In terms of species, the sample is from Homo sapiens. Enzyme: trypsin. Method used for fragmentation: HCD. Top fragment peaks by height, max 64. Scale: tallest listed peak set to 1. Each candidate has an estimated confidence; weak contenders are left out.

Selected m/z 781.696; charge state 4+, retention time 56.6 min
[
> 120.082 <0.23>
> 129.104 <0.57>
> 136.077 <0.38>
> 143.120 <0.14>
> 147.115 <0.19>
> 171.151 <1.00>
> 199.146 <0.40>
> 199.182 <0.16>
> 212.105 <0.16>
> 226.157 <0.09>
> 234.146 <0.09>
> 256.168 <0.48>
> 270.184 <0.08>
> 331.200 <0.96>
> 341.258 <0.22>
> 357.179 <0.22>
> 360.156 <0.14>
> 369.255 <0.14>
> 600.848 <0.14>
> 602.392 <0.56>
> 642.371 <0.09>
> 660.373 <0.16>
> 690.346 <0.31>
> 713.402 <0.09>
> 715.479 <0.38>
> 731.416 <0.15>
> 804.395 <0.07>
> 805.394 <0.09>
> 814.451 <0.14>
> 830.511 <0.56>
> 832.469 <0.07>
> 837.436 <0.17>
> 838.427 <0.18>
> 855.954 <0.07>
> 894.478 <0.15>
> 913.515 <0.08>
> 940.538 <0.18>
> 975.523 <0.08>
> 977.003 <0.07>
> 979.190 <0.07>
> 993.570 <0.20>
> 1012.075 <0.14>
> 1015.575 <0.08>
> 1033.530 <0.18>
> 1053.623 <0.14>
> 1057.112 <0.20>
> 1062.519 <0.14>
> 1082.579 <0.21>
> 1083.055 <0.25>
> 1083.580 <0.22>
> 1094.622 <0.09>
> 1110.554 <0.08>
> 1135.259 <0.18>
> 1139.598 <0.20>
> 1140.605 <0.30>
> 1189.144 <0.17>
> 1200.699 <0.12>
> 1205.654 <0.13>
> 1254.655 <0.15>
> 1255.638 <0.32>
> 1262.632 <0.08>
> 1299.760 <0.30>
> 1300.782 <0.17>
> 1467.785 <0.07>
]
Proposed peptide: LLQKGWVDLFVPKFSISATYDLGATLLK 90%
Modifications: none | Formula: C150H235N33O39 | Monoisotopic mass: 3122.7420 Da | Backbone bonds with an ion: 10 of 27 | Protein: Thyroxine-binding globulin (SERPINA7, P05543) | Position in protein: 295-322 | Species: Homo sapiens | Residues whose order the peaks leave open: L1-D8, P12-A18, G23-L27
Explained peaks:
ion	m/z
immonium F	120.082
y1-H2O	129.104
immonium Y	136.077
y1	147.115
a2	199.182
int(DLGA)	357.179
b10 2+	600.848
y6	602.392
y7	715.479
y8	830.511
b8	940.538
y9	993.570
b18 2+	1015.575
b9	1053.623
b19-H2O 2+	1057.112
y10	1094.622
b10	1200.699
b11	1299.760